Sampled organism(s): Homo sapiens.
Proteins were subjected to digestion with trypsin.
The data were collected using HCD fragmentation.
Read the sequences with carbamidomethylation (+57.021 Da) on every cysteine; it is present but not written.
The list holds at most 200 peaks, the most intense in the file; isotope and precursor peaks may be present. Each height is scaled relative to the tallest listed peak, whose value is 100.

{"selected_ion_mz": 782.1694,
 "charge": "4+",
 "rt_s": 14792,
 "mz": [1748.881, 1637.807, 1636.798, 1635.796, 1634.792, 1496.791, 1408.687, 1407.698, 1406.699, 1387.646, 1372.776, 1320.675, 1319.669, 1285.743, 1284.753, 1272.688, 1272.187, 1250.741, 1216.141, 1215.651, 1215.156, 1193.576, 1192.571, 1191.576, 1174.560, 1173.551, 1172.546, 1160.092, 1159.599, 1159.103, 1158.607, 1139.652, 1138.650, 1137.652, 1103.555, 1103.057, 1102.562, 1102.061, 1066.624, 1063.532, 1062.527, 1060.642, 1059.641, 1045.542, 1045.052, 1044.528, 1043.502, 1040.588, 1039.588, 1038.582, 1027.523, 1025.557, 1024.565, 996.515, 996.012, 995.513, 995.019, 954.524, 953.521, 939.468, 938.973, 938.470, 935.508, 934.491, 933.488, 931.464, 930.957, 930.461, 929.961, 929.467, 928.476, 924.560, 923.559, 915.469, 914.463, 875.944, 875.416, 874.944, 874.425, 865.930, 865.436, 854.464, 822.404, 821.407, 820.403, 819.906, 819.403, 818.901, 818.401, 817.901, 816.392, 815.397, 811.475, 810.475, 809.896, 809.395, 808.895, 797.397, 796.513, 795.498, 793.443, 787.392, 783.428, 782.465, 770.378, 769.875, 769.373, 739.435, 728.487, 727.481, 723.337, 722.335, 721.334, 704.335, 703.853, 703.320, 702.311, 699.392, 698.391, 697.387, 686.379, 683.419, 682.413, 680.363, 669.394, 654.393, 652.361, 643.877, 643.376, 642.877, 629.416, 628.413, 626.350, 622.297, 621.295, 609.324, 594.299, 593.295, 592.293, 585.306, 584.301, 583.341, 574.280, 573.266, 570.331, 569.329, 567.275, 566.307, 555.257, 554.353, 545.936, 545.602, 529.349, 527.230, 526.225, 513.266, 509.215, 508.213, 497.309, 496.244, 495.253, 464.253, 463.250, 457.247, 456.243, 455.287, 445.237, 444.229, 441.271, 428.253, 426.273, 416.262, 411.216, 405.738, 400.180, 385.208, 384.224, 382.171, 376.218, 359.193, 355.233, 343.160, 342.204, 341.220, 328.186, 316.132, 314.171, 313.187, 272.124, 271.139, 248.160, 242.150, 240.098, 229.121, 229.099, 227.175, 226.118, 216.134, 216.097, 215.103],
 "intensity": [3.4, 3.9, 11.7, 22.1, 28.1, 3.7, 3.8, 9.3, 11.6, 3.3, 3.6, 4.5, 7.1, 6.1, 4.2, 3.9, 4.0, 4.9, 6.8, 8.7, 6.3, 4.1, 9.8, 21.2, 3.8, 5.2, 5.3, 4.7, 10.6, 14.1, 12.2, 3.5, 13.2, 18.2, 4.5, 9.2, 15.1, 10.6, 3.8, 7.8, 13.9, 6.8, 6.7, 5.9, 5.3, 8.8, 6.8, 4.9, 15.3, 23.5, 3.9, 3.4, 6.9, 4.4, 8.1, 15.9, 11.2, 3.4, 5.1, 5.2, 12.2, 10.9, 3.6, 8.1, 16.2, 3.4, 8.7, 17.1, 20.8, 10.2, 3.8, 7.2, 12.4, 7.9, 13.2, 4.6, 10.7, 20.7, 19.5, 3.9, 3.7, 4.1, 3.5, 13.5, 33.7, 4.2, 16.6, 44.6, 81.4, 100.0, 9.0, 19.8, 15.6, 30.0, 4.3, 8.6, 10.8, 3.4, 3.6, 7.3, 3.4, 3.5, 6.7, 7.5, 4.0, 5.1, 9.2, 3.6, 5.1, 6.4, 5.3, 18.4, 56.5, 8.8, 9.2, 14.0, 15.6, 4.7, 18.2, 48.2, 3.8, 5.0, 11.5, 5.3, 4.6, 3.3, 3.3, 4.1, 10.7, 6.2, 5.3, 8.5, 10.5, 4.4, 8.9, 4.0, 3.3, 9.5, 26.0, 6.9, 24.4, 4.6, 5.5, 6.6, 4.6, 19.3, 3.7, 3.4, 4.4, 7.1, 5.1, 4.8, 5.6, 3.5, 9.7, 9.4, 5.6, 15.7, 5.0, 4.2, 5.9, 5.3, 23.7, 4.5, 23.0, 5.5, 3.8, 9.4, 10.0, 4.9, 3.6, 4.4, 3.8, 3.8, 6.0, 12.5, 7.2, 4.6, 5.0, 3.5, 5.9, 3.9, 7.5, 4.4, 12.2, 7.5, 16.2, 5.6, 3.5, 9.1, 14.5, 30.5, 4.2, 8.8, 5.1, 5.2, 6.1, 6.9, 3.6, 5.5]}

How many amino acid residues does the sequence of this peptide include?
It contains 28 residues.

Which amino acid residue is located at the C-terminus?
The residue is lysine (K).

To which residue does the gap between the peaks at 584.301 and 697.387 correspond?
Gap of 113.086 observed, consistent with residue mass 113.084 for leucine or isoleucine (L/I).

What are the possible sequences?
ALEAAQIIIDVLQLPMSKEELVEESQTK, firm

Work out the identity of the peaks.
215.103 is int. DV, 216.097 is int. SQ, 216.134 is int. SK, 227.175 is int. II, 229.099 is int. PM, 242.150 is int. QI, 248.160 is y2, 271.139 is int. AAQ, 272.124 is int. EAA, 313.187 is int. AQI, 314.171 is b3, 316.132 is int. PMS, 328.186 is int. IDV, 341.220 is int. VLQ, 342.204 is int. IID, 355.233 is int. QII, 359.193 is y3-17, 376.218 is y3, 384.224 is int. AAQI, 385.208 is b4, 400.180 is int. EAAQ, 426.273 is int. AQII, 428.253 is a5, 441.271 is int. IIDV, 444.229 is int. PMSK, 445.237 is y4-18, 455.287 is int. IIID, 456.243 is b5, 457.247 is b5 13C, 463.250 is y4, 464.253 is y4 13C, 545.602 is y14^3+, 545.936 is y14^3+ 13C, 567.275 is b6-17, 573.266 is int. PMSKE, 574.280 is y5-18, 584.301 is b6, 585.306 is b6 13C, 592.293 is y5, 593.295 is y5 13C, 594.299 is y5 13C2, 669.394 is a7, 680.363 is b7-17, 697.387 is b7, 698.391 is b7 13C, 699.392 is b7 13C2, 702.311 is int. PMSKEE, 703.320 is int. PMSKEE 13C, 703.853 is y12^2+, 721.334 is y6, 722.335 is y6 13C, 723.337 is y6 13C2, 769.373 is y13^2+, 769.875 is y13^2+ 13C, 770.378 is y13^2+ 13C2, 793.443 is b8-17, 808.895 is y14-18^2+, 809.395 is y14-18^2+ 13C, 809.896 is y14-18^2+ 13C2, 810.475 is b8, 811.475 is b8 13C, 817.901 is y14^2+, 818.401 is y14^2+ 13C, 818.901 is y14^2+ 13C2, 819.403 is y14^2+ 13C3, 820.403 is y7, 821.407 is y7 13C, 822.404 is y7 13C2, 865.436 is y15-18^2+, 865.930 is y15-18^2+ 13C, 923.559 is b9, 924.560 is b9 13C, 929.467 is y16-18^2+, 929.961 is y16-17^2+, 930.461 is y16-17^2+ 13C, 930.957 is y16-17^2+ 13C2, 931.464 is y16-17^2+ 13C3, 933.488 is y8, 934.491 is y8 13C, 938.470 is y16^2+, 938.973 is y16^2+ 13C, 939.468 is y16^2+ 13C2, 995.019 is y17^2+, 995.513 is y17^2+ 13C, 996.012 is y17^2+ 13C2, 996.515 is y17^2+ 13C3, 1038.582 is b10, 1039.588 is b10 13C, 1040.588 is b10 13C2, 1062.527 is y9, 1063.532 is y9 13C, 1102.061 is y19^2+, 1102.562 is y19^2+ 13C, 1103.057 is y19^2+ 13C2, 1103.555 is y19^2+ 13C3, 1137.652 is b11, 1138.650 is b11 13C, 1139.652 is b11 13C2, 1158.607 is y20^2+, 1159.103 is y20^2+ 13C, 1159.599 is y20^2+ 13C2, 1160.092 is y20^2+ 13C3, 1191.576 is y10, 1192.571 is y10 13C, 1193.576 is y10 13C2, 1250.741 is b12, 1319.669 is y11, 1320.675 is y11 13C, 1406.699 is y12, 1407.698 is y12 13C, 1634.792 is y14, 1635.796 is y14 13C, 1636.798 is y14 13C2, 1637.807 is y14 13C3